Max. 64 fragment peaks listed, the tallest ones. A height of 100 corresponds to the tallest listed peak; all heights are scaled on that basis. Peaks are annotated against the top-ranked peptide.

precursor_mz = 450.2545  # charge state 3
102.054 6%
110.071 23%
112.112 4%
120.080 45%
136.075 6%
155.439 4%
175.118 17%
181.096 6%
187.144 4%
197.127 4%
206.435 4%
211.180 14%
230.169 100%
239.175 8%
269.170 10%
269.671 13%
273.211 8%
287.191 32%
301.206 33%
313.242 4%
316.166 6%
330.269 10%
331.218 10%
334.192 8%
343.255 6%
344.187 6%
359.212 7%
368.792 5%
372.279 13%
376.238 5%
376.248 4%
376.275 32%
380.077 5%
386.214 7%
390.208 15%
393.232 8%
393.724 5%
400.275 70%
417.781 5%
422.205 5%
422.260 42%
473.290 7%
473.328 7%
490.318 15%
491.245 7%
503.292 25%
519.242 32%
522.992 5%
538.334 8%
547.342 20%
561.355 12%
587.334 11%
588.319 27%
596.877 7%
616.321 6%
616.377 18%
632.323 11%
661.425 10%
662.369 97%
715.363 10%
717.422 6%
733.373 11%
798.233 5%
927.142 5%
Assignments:
175.118 y1
390.208 y3
503.292 y4
616.377 y5
717.422 y6
359.212 b1
519.242 b2
632.323 b3
733.373 b4
715.363 b4-H2O
331.218 a1
491.245 a2
102.054 imm E
230.169 tag ion
Best match: (tmt)-EC(cam)LTLLSQR (0.99)
Mods: a TMT 6/10/11-plex tag on the N-terminus and carbamidomethylation on C2; Monoisotopic mass: 1347.7383 Da; Precursor error: +2.5 ppm; Matched intensity: 28%; Backbone bonds with an ion: 7 of 8; Measured neutral mass: 1347.742 Da; Residues whose order the peaks leave open: S7-Q8

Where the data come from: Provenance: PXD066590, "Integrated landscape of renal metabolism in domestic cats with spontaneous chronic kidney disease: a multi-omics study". The sample derives from Felis catus. Conditions of this sample: material: kidney cortex. Protease for the digest: trypsin. The peptides were measured on Orbitrap Fusion Lumos.